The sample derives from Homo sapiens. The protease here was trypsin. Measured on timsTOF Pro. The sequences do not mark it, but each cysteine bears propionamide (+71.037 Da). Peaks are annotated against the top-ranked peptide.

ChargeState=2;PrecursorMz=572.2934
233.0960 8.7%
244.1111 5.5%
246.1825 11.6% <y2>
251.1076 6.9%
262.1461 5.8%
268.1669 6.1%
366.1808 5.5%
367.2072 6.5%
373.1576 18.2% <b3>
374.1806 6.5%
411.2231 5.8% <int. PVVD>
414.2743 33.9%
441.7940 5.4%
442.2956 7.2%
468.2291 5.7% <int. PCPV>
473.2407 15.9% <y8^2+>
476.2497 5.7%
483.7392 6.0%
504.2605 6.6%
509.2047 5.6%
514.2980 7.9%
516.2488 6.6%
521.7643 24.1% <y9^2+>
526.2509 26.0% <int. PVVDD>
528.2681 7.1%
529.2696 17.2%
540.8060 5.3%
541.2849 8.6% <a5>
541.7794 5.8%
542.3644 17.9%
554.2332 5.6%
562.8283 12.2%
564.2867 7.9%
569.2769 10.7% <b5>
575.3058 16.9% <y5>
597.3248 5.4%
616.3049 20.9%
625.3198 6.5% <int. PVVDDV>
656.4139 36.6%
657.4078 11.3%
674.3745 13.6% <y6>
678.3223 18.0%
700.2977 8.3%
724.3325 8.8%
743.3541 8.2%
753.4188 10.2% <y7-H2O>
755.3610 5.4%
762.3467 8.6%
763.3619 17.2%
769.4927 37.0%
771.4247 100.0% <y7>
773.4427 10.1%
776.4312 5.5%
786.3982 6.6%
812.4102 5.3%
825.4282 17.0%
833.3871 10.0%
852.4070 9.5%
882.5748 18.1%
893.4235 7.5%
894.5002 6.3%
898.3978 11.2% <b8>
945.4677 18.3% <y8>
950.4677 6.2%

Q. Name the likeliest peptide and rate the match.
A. TPCPVVDDVK 99%

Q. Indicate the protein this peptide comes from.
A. Astrotactin-1 (ASTN1, O14525), residues 1151 to 1160.

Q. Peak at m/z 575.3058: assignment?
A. Peak m/z 575.3058 -> y5: the last 5 residues (VDDVK), charge 1+.

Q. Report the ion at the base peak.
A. That's y7 at m/z 771.4247, in other words the last 7 residues (PVVDDVK), charge 1+.